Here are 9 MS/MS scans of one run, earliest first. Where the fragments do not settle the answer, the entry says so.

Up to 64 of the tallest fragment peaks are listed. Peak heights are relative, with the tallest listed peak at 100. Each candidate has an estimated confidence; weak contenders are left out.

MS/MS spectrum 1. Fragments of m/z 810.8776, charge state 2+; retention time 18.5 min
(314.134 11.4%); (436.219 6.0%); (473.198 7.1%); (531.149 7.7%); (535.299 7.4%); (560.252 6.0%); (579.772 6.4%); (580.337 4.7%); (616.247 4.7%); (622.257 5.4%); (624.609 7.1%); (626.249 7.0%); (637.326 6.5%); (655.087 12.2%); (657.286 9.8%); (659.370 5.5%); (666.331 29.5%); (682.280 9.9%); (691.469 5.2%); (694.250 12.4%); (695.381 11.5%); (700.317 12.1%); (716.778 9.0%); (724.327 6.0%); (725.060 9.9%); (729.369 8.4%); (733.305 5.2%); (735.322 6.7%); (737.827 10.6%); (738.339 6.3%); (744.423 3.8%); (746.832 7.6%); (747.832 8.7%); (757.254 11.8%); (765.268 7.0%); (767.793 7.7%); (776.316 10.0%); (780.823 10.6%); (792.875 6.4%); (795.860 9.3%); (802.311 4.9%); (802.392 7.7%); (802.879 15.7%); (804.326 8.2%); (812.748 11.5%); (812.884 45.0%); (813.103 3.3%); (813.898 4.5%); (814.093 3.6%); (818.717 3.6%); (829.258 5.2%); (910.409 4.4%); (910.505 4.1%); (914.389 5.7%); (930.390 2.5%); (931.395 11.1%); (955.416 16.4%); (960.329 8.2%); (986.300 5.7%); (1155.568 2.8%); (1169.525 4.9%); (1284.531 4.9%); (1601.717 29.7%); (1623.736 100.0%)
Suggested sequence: ARPDRDEDMVMTGK, probability 0.90
Modifications: none
Backbone bonds with an ion: 5 of 13
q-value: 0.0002
Species: Caulobacter vibrioides
Precursor neutral mass: 1619.741 Da
Ions assigned:
| m/z | ion |
|---|---|
| 436.219 | y4 |
| 535.299 | y5 |
| 666.331 | y6 |
| 700.317 | b12-H2O++ |
| 737.827 | b13++ |
| 910.409 | y8 |
| 955.416 | b8 |

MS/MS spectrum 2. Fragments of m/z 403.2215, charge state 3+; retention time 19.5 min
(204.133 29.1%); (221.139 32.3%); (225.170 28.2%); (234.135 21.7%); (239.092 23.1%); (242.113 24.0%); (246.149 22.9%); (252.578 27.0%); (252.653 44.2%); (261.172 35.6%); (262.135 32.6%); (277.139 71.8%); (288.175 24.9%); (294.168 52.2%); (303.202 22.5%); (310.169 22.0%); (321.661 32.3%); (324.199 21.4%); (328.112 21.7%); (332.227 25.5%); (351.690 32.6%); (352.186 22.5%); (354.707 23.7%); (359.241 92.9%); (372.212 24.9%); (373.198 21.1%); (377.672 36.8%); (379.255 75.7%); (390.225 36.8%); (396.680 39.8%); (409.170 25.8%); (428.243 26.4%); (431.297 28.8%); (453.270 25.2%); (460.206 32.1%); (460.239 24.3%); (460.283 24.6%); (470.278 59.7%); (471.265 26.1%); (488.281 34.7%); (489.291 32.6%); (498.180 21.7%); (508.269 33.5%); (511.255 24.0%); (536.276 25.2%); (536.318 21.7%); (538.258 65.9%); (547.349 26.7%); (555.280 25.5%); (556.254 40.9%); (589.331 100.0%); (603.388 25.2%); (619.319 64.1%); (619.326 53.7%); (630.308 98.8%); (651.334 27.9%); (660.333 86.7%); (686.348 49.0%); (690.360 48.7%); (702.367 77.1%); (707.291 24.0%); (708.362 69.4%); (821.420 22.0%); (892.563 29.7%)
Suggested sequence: HRLPDTELAR, probability 0.99
Modifications: none
Backbone bonds with an ion: 6 of 9
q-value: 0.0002
Species: Caulobacter vibrioides
Precursor neutral mass: 1206.643 Da
Ions assigned:
| m/z | ion |
|---|---|
| 204.133 | b3++ |
| 252.653 | b4++ |
| 277.139 | b2-NH3 |
| 294.168 | b2 |
| 310.169 | b5++ |
| 351.690 | b6-H2O++ |
| 352.186 | b6-NH3++ |
| 359.241 | y3 |
| 379.255 | a3 |
| 390.225 | b3-NH3 |
| 470.278 | y4-H2O |
| 471.265 | y4-NH3 |
| 488.281 | y4 |
| 508.269 | b9-H2O++ |
| 589.331 | y5 |
| 619.326 | b5 |
| 686.348 | y6-H2O |
| 702.367 | b6-H2O |

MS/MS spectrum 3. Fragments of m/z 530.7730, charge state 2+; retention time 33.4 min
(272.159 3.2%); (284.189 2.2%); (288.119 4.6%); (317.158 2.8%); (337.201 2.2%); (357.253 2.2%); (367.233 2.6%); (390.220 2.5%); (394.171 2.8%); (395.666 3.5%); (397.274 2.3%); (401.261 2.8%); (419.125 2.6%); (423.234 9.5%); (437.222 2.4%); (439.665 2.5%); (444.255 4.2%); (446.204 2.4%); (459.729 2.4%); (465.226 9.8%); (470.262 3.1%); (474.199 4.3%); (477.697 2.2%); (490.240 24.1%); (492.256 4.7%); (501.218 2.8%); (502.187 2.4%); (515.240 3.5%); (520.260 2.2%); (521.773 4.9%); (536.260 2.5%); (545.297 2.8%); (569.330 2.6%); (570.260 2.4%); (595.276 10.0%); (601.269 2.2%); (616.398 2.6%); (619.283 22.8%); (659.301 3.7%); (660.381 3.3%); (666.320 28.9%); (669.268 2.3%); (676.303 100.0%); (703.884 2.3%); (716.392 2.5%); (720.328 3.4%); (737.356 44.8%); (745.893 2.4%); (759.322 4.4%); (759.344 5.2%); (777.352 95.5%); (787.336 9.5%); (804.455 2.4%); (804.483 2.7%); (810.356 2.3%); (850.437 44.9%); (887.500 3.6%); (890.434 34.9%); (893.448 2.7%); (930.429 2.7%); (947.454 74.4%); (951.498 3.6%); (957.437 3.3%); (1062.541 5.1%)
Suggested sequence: LGLTGEWER, probability 0.99
Modifications: none
Backbone bonds with an ion: 6 of 8
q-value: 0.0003
Species: Caulobacter vibrioides
Precursor neutral mass: 1059.531 Da
Ions assigned:
| m/z | ion |
|---|---|
| 272.159 | int GLT |
| 288.119 | int TGE |
| 367.233 | b4-H2O |
| 465.226 | y8-H2O++ |
| 474.199 | int TGEW |
| 490.240 | y3 |
| 521.773 | parent-H2O++ |
| 601.269 | y4-H2O |
| 619.283 | y4 |
| 676.303 | y5 |
| 759.344 | y6-H2O |
| 777.352 | y6 |
| 890.434 | y7 |
| 930.429 | y8-NH3 |
| 947.454 | y8 |

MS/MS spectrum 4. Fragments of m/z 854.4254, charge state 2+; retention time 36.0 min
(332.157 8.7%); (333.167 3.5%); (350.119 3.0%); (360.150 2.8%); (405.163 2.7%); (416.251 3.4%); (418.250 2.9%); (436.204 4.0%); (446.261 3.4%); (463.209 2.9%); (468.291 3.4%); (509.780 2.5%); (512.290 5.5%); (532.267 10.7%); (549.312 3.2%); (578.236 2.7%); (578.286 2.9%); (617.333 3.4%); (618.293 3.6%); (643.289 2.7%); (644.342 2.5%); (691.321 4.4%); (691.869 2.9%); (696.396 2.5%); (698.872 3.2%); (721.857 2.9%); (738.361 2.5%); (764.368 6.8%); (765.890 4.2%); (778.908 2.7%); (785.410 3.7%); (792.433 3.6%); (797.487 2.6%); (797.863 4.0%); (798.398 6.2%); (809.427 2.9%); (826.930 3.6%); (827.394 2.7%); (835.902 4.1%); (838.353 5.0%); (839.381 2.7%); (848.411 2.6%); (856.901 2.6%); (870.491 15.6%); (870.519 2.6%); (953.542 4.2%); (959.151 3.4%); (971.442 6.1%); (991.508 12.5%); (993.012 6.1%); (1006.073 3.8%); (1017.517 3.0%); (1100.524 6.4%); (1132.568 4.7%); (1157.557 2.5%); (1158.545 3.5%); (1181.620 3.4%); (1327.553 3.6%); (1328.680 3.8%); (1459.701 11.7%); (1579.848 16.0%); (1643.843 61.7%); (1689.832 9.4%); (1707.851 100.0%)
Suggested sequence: IAMM(ox)LDM(ox)PLKDIER, probability 0.45; IAM(ox)MLDM(ox)PLKDIER, probability 0.40
The fragments leave the site open.
Species: Caulobacter vibrioides
Precursor neutral mass: 1706.836 Da
Ions assigned, assuming the first:
| m/z | ion |
|---|---|
| 463.209 | b4 |
| 512.290 | b5-CH4SO |
| 532.267 | y4 |
| 691.321 | b6 |
| 838.353 | b7 |
| 870.491 | y7 |
| 953.542 | y8-CH4SO |
| 1132.568 | y9 |
| 1707.851 | parent |

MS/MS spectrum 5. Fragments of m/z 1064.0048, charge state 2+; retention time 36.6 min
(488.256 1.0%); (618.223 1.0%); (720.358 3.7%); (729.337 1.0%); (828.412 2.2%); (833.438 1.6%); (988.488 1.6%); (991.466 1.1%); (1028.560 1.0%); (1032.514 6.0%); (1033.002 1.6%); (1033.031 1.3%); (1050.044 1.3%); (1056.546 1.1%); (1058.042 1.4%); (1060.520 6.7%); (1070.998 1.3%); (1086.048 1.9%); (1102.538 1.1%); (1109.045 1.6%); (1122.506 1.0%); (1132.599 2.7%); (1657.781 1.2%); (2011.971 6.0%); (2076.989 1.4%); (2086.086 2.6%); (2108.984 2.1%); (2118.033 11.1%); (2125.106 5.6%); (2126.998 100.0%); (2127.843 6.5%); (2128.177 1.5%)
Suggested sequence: DIKEQDVYMGDIPLM(ox)TDK, probability 0.90
Modifications: oxidation on M15
Backbone bonds with an ion: 7 of 17
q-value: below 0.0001
Species: Caulobacter vibrioides
Precursor neutral mass: 2125.995 Da
Ions assigned:
| m/z | ion |
|---|---|
| 720.358 | y6 |
| 729.337 | b6 |
| 828.412 | b7 |
| 833.438 | y7 |
| 991.466 | b8 |
| 1122.506 | b9 |
| 2011.971 | y17 |
| 2126.998 | parent |

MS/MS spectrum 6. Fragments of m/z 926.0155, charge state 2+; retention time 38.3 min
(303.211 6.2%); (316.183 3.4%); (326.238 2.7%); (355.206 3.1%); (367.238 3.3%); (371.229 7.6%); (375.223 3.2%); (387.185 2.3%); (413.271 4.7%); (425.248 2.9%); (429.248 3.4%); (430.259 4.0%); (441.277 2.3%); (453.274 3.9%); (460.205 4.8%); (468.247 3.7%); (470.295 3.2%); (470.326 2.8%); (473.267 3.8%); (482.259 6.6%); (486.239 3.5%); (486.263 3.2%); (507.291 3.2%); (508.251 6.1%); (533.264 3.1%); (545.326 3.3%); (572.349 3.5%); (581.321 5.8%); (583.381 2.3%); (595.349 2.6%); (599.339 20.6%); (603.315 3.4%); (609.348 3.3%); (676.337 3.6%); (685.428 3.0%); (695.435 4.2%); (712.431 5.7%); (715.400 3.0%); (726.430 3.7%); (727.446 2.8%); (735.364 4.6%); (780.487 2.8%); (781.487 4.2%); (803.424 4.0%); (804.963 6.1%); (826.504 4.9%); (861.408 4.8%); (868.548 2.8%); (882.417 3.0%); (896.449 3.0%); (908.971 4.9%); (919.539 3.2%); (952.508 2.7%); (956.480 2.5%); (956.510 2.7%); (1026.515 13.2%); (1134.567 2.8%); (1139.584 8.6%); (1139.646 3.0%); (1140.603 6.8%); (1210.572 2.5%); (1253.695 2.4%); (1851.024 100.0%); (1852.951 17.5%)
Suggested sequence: IEGVTVILASHQLDEVK, probability 0.90
Modifications: none
Backbone bonds with an ion: 6 of 16
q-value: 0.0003
Species: Caulobacter vibrioides
Precursor neutral mass: 1850.016 Da
Ions assigned:
| m/z | ion |
|---|---|
| 375.223 | y3 |
| 482.259 | b5-H2O |
| 581.321 | b6-H2O |
| 599.339 | b6 |
| 712.431 | b7 |
| 803.424 | b15++ |
| 804.963 | y15++ |
| 1026.515 | y9 |
| 1139.584 | y10 |
| 1851.024 | parent |

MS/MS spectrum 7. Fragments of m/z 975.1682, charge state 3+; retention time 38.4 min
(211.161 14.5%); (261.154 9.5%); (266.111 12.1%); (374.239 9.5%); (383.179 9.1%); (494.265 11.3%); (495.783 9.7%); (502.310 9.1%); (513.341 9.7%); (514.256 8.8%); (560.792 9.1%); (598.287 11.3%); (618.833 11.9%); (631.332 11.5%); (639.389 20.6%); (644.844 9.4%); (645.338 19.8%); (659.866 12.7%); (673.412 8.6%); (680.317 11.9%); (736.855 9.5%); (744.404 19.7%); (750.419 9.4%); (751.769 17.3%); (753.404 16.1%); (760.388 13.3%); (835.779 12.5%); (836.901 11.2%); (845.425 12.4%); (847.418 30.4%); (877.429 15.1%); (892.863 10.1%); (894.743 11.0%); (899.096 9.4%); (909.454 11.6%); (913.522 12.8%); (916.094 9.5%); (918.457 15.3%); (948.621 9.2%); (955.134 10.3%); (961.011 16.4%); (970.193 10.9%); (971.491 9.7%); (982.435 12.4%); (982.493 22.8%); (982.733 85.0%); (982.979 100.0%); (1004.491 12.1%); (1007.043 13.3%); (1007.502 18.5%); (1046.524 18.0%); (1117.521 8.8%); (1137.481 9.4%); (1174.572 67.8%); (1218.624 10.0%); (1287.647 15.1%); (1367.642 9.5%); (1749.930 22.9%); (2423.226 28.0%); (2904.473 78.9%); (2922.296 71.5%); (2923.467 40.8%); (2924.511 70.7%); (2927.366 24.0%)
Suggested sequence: RVNAVVQGSPLDPATMIGAQASEEQLNK, probability 0.90
Modifications: none
Backbone bonds with an ion: 12 of 27
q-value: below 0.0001
Species: Caulobacter vibrioides
Precursor neutral mass: 2922.483 Da
Ions assigned:
| m/z | ion |
|---|---|
| 261.154 | y2 |
| 374.239 | y3 |
| 495.783 | b10-H2O++ |
| 618.833 | b12++ |
| 631.332 | y5 |
| 639.389 | b6 |
| 744.404 | b15-H2O++ |
| 750.419 | b7-NH3 |
| 753.404 | b15++ |
| 760.388 | y6 |
| 847.418 | y7 |
| 918.457 | y8 |
| 1046.524 | y9 |
| 1174.572 | y11 |
| 1287.647 | y12 |
| 1749.930 | b17 |

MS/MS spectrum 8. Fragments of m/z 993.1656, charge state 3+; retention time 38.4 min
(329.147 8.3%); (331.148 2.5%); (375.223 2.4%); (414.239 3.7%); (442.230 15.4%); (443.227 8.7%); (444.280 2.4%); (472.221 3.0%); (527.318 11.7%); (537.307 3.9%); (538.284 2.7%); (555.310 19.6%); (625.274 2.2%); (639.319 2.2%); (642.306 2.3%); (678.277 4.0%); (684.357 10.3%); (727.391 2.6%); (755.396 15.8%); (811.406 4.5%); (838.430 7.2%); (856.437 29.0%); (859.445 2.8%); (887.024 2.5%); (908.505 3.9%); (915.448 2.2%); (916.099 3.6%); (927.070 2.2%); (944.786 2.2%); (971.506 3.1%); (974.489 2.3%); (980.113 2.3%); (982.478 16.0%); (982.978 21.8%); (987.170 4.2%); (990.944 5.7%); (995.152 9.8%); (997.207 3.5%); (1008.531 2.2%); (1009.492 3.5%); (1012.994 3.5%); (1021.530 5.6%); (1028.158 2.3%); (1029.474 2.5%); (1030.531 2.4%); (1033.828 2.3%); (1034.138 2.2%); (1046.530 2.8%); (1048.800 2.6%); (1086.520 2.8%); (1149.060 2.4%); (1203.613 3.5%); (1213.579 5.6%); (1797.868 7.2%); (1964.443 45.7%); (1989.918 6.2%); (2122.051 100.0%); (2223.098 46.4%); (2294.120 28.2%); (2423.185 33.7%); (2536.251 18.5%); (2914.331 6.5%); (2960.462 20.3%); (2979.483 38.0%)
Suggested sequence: AQELIEATPGAVM(ox)PQQFENSANPLIHR, probability 0.90
Modifications: oxidation on M13
Backbone bonds with an ion: 9 of 26
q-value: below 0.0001
Species: Caulobacter vibrioides
Precursor neutral mass: 2976.475 Da
Ions assigned:
| m/z | ion |
|---|---|
| 329.147 | b3 |
| 375.223 | y6++ |
| 442.230 | b4 |
| 472.221 | int VM(ox)PQ |
| 527.318 | a5 |
| 537.307 | b5-H2O |
| 538.284 | b5-NH3 |
| 555.310 | b5 |
| 684.357 | b6 |
| 755.396 | b7 |
| 838.430 | b8-H2O |
| 856.437 | b8 |
| 987.170 | parent-H2O+++ |
| 1012.994 | y18++ |
| 1797.868 | y15 |
| 2122.051 | y19 |
| 2223.098 | y20 |
| 2294.120 | y21 |
| 2423.185 | y22 |
| 2536.251 | y23 |

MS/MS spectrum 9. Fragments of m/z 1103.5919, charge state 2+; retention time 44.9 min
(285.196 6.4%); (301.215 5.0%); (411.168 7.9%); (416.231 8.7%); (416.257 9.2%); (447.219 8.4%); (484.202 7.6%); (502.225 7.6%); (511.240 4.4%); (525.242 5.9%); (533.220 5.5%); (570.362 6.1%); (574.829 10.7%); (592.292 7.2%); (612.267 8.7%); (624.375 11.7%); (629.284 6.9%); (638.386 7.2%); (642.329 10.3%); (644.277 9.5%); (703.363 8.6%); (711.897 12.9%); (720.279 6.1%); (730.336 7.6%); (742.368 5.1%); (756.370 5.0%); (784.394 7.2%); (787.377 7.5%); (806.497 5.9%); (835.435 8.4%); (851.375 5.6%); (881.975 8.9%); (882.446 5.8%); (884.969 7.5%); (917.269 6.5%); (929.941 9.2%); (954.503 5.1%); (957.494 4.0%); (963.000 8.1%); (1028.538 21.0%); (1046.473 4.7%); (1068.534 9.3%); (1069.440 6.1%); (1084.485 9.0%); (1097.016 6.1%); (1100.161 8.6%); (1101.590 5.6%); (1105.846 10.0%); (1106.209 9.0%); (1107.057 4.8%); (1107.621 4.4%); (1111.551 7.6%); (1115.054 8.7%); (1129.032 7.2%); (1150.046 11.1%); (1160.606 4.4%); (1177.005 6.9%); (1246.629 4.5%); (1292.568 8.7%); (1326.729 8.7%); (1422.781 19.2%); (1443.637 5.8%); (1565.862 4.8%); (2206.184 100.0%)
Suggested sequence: ALVC(cam)PTAAPLLAAGPGGWSAGLR, probability 0.90
Modifications: carbamidomethylation on C4
Backbone bonds with an ion: 7 of 22
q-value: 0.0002
Species: Caulobacter vibrioides
Precursor neutral mass: 2205.169 Da
Ions assigned:
| m/z | ion |
|---|---|
| 416.257 | y4 |
| 642.329 | b6 |
| 711.897 | y15++ |
| 784.394 | b8 |
| 881.975 | y19++ |
| 882.446 | y9-H2O |
| 957.494 | y10 |
| 1028.538 | y11 |
| 1107.621 | b11 |
| 1422.781 | y15 |
| 2206.184 | parent |

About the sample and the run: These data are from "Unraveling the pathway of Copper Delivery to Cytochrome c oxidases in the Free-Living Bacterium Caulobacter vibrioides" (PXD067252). The sample under study is from Caulobacter vibrioides NA1000. Sample details: strain: NA1000; material: whole cells. The digestion used trypsin. Acquired on timsTOF Pro.